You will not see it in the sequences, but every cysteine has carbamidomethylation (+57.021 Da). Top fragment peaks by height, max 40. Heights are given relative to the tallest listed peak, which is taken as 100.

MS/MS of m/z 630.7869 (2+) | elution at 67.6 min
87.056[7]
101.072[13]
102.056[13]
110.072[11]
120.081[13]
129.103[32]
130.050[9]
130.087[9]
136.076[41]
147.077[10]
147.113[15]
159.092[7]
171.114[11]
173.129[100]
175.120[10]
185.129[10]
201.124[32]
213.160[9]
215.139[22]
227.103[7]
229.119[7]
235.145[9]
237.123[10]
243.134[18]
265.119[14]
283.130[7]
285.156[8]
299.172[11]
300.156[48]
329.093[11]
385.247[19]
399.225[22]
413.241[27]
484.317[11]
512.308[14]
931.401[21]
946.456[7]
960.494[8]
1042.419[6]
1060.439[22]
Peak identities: {"y1 +K": 147.11, "y7": 931.40, "y8 +E": 1060.44, "b2 +SL": 201.12, "y1-H2O": 129.10, "y1-NH3": 130.09, "y8-H2O": 1042.42, "a2": 173.13, "int(LEG)": 300.16, "immonium Q": 101.07, "immonium E": 102.06, "immonium F": 120.08, "immonium Y": 136.08}
Possible identities:
1. SLEGCFQYEK	probable
Chemical formula: C55H81N13O19S
Monoisotopic mass: 1259.5492 Da
Share of listed intensity explained: 54%
Cleavages seen: 3 of 9
Source protein: Uncharacterized protein (NEMVEDRAFT_v1g239405, A7RMN6)
Protein's organism: Nematostella vectensis
Observed mass: 1259.559 Da

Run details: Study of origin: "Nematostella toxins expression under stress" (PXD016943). The biological material was derived from Nematostella vectensis. Sample conditions: material: whole polyps (3 females pooled); strain: North Carolina population; treatment: control (20 °C, normal conditions). Digestion: trypsin. Instrument and fragmentation method: Q Exactive, HCD.